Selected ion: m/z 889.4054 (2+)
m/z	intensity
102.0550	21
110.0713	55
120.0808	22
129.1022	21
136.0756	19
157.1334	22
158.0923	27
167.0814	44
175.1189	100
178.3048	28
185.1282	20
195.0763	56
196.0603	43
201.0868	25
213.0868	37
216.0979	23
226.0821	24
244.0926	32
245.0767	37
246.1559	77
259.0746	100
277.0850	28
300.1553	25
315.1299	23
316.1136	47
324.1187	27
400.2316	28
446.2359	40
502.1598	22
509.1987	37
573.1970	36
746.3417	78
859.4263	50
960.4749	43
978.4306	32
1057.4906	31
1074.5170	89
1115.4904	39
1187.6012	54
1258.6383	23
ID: EM[Oxidation]ENALNTLGNEAEAR
Certainty: 99%
PTMs: oxidation on M2
Elemental formula: C70H116N22O30S
Calculated mass: 1776.7948 Da
Mass error: +0.8 ppm
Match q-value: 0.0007
From protein: Uncharacterized protein (O3P69_017345, A0AAW0TVD5)
Position in protein: 123-138
Taxon: Scylla paramamosain
Stretches of unproven order: E1-M2, E3-N4, G10-E12, A13-E14
Peak labels:
102.0550	21	a1
110.0713	55	?
120.0808	22	?
129.1022	21	?
136.0756	19	?
157.1334	22	internal AL-CO
158.0923	27	y1-NH3
167.0814	44	?
175.1189	100	y1
178.3048	28	?
185.1282	20	internal AL
195.0763	56	?
196.0603	43	?
201.0868	25	internal EA
213.0868	37	b2-CH4SO
216.0979	23	internal NT
226.0821	24	internal EN-H2O
244.0926	32	internal EN
245.0767	37	?
246.1559	77	y2
259.0746	100	b2-H2O
277.0850	28	b2
300.1553	25	?
315.1299	23	internal ENA
316.1136	47	?
324.1187	27	?
400.2316	28	?
446.2359	40	y4
502.1598	22	b4-H2O
509.1987	37	?
573.1970	36	b5-H2O
746.3417	78	y7
859.4263	50	y8
960.4749	43	y9
978.4306	32	?
1057.4906	31	y10-NH3
1074.5170	89	y10
1115.4904	39	?
1187.6012	54	y11
1258.6383	23	y12

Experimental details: The sample comes from Scylla paramamosain. The proteins had been digested by trypsin. Mass spectrometer Orbitrap Fusion Lumos, fragmentation HCD.